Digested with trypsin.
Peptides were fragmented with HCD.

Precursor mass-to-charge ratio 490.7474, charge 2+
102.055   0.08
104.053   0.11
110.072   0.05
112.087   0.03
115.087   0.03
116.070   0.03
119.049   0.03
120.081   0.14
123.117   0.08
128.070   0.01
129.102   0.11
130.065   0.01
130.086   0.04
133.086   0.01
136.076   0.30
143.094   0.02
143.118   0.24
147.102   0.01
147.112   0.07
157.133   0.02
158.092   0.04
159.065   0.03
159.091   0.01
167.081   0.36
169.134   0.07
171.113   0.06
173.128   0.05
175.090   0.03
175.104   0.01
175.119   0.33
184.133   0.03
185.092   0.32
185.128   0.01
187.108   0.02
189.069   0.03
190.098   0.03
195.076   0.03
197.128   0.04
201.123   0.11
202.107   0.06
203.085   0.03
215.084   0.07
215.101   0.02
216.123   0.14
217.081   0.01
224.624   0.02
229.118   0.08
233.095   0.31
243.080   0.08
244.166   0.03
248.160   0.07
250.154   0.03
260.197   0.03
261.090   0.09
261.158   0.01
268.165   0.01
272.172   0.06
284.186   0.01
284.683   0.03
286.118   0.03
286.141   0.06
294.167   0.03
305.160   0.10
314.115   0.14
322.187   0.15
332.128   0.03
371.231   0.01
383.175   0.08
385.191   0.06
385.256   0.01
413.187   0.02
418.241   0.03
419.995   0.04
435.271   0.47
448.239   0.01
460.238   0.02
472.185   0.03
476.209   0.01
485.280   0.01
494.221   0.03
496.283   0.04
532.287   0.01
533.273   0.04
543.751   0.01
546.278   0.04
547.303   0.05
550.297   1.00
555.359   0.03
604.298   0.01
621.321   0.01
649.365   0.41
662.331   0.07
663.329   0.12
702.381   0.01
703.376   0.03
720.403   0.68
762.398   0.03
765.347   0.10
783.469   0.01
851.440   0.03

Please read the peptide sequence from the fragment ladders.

The precursor, m/z 490.7474 with charge state 2+, has neutral mass 979.480 Da.

For the y series, read from the C-terminus and start from water plus a proton (19.018):
y1 175.119: +156.101 = R
y2 322.187: +147.068 = F
y3 435.271: +113.084 = L/I
y4 550.297: +115.026 = D
y5 649.365: +99.068 = V
y6 720.403: +71.038 = A
y7 851.440: +131.037 = M
Final y -> MH+: 129.05 = E

Series: b; read from: N-terminus; start: a proton (1.007):
b2 261.090: +260.083 = a gap that fits E + M (order open)
b3 332.128: +71.038 = A

It matches EMAVDLFR, which is 979.480 Da by calculation. The masses do not tell L from I, so that choice is not read from the ladders.

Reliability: secure
Identified fragments:
- y1 +R, 175.119
- y2 +F, 322.187
- y3 +L, 435.271
- y4 +D, 550.297
- y5 +V, 649.365
- y6 +A, 720.403
- y7 +M, 851.440
- b2 +EM, 261.090
- b3 +A, 332.128
- y1-NH3, 158.092
- y2-NH3, 305.160
- y3-NH3, 418.241
- y4-H2O, 532.287
- y4-NH3, 533.273
- y6-NH3, 703.376
- b2-H2O, 243.080
- b3-H2O, 314.115
- b4-H2O, 413.187
- a1, 102.055
- a2, 233.095
- internal AV-CO, 143.118
- internal AV, 171.113
- internal MA-CO, 175.090
- internal VD-CO, 187.108
- internal DL-CO, 201.123
- internal MA, 203.085
- internal VD, 215.101
- internal DL, 229.118
- internal LF, 261.158
- internal AVD, 286.141
- imm. M, 104.053
- imm. R-NH3, 112.087
- imm. F, 120.081